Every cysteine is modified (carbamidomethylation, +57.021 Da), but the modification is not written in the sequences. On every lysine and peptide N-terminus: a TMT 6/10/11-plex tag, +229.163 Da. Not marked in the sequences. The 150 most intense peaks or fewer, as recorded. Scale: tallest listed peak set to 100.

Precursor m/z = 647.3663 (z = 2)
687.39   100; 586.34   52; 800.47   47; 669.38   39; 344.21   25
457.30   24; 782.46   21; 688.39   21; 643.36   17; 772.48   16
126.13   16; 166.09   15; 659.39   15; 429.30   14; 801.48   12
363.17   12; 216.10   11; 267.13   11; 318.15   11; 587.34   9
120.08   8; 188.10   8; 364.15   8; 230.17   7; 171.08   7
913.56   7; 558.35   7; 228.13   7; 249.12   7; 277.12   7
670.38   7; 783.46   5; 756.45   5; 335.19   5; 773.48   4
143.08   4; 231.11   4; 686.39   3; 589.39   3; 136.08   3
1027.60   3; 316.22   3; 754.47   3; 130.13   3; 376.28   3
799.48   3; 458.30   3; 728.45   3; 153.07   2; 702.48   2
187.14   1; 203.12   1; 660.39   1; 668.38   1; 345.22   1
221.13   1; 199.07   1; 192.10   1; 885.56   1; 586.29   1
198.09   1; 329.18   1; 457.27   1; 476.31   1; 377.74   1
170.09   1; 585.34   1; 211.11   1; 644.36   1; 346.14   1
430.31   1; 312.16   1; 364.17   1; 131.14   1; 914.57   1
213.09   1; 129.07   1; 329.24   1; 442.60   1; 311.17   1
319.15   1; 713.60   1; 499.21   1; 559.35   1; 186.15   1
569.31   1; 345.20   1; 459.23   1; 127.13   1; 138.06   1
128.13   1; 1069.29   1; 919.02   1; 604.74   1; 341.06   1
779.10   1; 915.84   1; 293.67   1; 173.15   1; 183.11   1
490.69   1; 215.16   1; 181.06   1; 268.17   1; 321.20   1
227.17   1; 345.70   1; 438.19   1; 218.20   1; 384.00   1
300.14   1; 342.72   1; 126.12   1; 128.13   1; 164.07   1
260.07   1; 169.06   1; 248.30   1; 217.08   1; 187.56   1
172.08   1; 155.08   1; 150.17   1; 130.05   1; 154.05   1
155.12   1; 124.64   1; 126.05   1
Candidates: {"NIETIINTF": "99%"}
PTMs: only the fixed ones; Calculated monoisotopic mass: 1292.7179 Da; Explained intensity: 81%; Backbone bonds with an ion: 8 of 8; Protein match: Protein S100-A9 (S100A9, P06702); Protein positions: 11-19; Species: Homo sapiens; Measured neutral mass: 1292.718 Da; Cleavage: one end was not made by the enzyme
Marked peaks: F immonium (120.08) | reporter ion (126.12) | reporter ion (126.13) | reporter ion (127.13) | reporter ion (128.13) | reporter ion (128.13) | reporter ion (130.13) | reporter ion (131.14) | y1 (166.09) | internal-NT-CO (188.10) | internal-NT-H2O (198.09) | internal-NT (216.10) | internal-II (227.17) | internal-IN (228.13) | tag ion (230.17) | y2-H2O (249.12) | y2 (267.13) | internal-INT-H2O (311.17) | a1 (316.22) | internal-INT (329.18) | b1 (344.21) | b1 13C (345.22) | y3-H2O (363.17) | y3-NH3 (364.15) | y3-H2O 13C (364.17) | a2 (429.30) | a2 13C (430.31) | internal-IETI (457.27) | b2 (457.30) | b2 13C (458.30) | a3 (558.35) | a3 13C (559.35) | b3-NH3 (569.31) | b3 (586.34) | b3 13C (587.34) | a4 (659.39) | a4 13C (660.39) | b4-H2O (669.38) | b4-H2O 13C (670.38) | b4 (687.39) | b4 13C (688.39) | a5 (772.48) | a5 13C (773.48) | b5-H2O (782.46) | b5-H2O 13C (783.46) | b5 (800.47) | b5 13C (801.48) | a6 (885.56) | b6 (913.56) | b6 13C (914.57) | b7 (1027.60)

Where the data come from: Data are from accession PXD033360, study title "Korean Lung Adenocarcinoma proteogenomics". Sample origin: Homo sapiens. The sample: material: lung tissue; clinical group: never-smoker lung adenocarcinoma without EGFR or ALK alteration; extract: tryptic peptides, high-pH reversed-phase fraction, global proteome; fraction: 3. Proteins were subjected to digestion with trypsin. Instrument: Q Exactive (fragmentation by HCD).